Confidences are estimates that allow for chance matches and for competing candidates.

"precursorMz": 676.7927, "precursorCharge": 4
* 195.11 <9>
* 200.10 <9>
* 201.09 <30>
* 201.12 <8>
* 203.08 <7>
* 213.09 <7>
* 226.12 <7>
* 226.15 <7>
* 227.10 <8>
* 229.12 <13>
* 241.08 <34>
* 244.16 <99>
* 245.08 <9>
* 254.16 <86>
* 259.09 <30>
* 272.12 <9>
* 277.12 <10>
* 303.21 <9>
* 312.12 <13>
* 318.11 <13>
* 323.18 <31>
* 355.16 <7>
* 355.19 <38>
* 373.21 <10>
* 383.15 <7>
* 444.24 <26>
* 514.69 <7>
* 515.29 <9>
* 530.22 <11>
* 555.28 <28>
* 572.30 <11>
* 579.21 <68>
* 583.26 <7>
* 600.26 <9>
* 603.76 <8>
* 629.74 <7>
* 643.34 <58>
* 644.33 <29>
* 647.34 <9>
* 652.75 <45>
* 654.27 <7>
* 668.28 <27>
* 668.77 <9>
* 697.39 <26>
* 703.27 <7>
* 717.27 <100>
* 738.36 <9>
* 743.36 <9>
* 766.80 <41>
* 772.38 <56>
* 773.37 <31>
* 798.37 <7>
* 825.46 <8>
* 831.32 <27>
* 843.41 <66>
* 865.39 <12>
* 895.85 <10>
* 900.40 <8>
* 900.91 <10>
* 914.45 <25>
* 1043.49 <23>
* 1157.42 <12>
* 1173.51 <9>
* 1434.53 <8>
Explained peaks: 244.16 -> y(2) +PK | 373.21 -> y(3) +E | 444.24 -> y(4) +A | 572.30 -> y(5) +Q | 643.34 -> y(6) +A | 772.38 -> y(7) +E | 843.41 -> y(8) +A | 914.45 -> y(9) +A | 1043.49 -> y(10) +E | 254.16 -> b(2) +RP | 514.69 -> b(8)++ | 1157.42 -> b(9) +E | 579.21 -> b(9)++ | 652.75 -> b(10)++ +F | 717.27 -> b(11)++ +E | 766.80 -> b(12)++ +V | 831.32 -> b(13)++ +E | 895.85 -> b(14)++ +E | 226.15 -> y(2)-H2O | 355.19 -> y(3)-H2O | 323.18 -> b(3)-H3PO4 | 530.22 -> b(9)-H3PO4++ | 603.76 -> b(10)-H3PO4++ | 668.28 -> b(11)-H3PO4++ | 200.10 -> internal AQ | 201.09 -> internal EA | 201.12 -> internal EV-CO | 227.10 -> internal EP | 229.12 -> internal EV | 241.08 -> internal EE-H2O | 245.08 -> internal DE | 259.09 -> internal EE | 272.12 -> internal EAA | 277.12 -> internal EF
Peptide call: RPS(ph)PHDEEEFEVEEAAEAQAEPK
ID confidence: near certain, 99%
Mods: phosphorylation on S3
Calculated mass: 2703.1337 Da
Precursor error: +2.9 ppm
Share of listed intensity explained: 76%
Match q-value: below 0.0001
Order not fixed by the main ion series: R1-P2, S3-E8, P22-K23

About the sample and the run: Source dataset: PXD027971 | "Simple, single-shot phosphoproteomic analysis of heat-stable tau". Species listed for the study: Macaca mulatta and Rattus norvegicus. Recorded for this sample: material: dorsolateral prefrontal cortex; time: 25.3 years of age; age group: aged; extract: heat-stable fraction, TiO2 phosphopeptide enrichment. The digesting enzyme was trypsin. Data were collected on Q Exactive.